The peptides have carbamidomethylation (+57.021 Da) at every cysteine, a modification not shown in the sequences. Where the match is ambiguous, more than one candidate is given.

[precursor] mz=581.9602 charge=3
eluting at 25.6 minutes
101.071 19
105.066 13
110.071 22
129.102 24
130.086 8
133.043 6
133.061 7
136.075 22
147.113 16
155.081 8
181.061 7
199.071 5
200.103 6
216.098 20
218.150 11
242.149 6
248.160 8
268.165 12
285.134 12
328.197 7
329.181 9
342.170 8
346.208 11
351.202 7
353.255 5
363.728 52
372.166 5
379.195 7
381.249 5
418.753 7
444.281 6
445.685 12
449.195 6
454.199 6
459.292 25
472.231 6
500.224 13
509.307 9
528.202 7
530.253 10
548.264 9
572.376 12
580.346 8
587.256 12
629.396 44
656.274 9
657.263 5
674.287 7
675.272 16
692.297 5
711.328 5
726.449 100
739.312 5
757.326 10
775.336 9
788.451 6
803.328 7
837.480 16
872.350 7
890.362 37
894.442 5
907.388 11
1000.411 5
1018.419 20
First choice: SQFHSSTDQPGLLQAK, probability 99%
Calculated monoisotopic mass: 1742.8588 Da | Error: +0.0 ppm | Protein: Nebulin-related-anchoring protein (NRAP, Q86VF7) | Protein's organism: Homo sapiens | Precursor neutral mass: 1742.859 Da | Residues the ladder does not order: S1-Q2, F3-H4
Peaks accounted for: 101.07 imm. Q, 110.07 imm. H, 129.10 y1-H2O, 130.09 y1-NH3, 147.11 y1, 155.08 internal PG, 199.07 b2-NH3, 200.10 internal QA, 216.10 b2, 218.15 y2, 242.15 internal LQ, 268.17 internal PGL, 285.13 internal FH, 328.20 y3-H2O, 329.18 y3-NH3, 346.21 y3, 363.73 y7^2+, 372.17 internal FHS, 381.25 internal PGLL, 445.69 b8^2+, 459.29 y4, 472.23 a4, 500.22 b4, 509.31 internal PGLLQ, 572.38 y5, 580.35 internal PGLLQA, 587.26 b5, 629.40 y6, 656.27 b6-H2O, 657.26 b6-NH3, 674.29 b6, 726.45 y7, 757.33 b7-H2O, 775.34 b7, 837.48 y8-NH3, 872.35 b8-H2O, 890.36 b8, 1000.41 b9-H2O, 1018.42 b9

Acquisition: The sample was sourced from Homo sapiens. Proteolytic enzyme: trypsin. Fragmentation: HCD; instrument: Q Exactive.